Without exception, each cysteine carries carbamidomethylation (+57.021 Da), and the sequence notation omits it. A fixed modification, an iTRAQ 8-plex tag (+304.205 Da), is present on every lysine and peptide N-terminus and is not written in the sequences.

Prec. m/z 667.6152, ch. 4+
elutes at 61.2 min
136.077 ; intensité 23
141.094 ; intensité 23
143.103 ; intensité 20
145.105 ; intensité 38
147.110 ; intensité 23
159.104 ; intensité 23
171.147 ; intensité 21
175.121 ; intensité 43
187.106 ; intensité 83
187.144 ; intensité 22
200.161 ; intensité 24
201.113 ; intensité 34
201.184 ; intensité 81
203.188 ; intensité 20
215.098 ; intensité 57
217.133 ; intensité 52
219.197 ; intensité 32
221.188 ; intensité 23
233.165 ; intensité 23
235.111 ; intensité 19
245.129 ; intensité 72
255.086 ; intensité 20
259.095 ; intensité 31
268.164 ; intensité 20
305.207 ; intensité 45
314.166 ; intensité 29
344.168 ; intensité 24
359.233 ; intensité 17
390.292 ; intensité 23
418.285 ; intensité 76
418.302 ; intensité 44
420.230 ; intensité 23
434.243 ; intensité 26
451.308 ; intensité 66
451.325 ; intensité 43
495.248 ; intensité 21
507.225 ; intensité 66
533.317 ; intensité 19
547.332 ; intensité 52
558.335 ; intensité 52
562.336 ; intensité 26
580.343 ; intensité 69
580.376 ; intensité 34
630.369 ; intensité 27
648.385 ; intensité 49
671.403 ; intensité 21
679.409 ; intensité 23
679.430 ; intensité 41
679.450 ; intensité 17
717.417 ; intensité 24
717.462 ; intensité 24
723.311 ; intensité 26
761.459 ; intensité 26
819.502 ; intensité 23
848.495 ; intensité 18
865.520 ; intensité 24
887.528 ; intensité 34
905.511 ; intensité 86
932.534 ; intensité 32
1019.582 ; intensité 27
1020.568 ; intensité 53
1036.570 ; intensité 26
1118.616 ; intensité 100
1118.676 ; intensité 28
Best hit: IETLSGMIPFFDFSVVEK
Assignment confidence: near certain, 99%
PTMs: only the fixed ones | Explained intensity: 22% | Cleavages seen: 10 of 17 | Protein match: Eukaryotic translation initiation factor 3 subunit A (Ahy_B06g081995, A0A444YMJ1) | Taxon: Arachis hypogaea | Observed mass: 2666.432 Da
What each peak is: [(905.511, "b6"), (547.332, "b2"), (648.385, "b3"), (418.302, "b1"), (451.325, "y1"), (679.430, "y3"), (887.528, "b6-H2O"), (630.369, "b3-H2O"), (562.336, "y2-H2O"), (761.459, "b4"), (1036.570, "b7"), (865.520, "y5"), (390.292, "a1"), (848.495, "b5")]

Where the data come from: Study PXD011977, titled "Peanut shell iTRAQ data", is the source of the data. The sample was obtained from Arachis hypogaea. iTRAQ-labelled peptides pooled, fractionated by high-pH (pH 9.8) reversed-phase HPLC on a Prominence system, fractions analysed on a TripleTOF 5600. Sample details: run type: fraction series; material: shell; extract: high-pH reversed-phase peptide fraction; itraq channels: mixed treatment conditions. The proteins were cleaved with trypsin. Source instrument: TripleTOF 5600.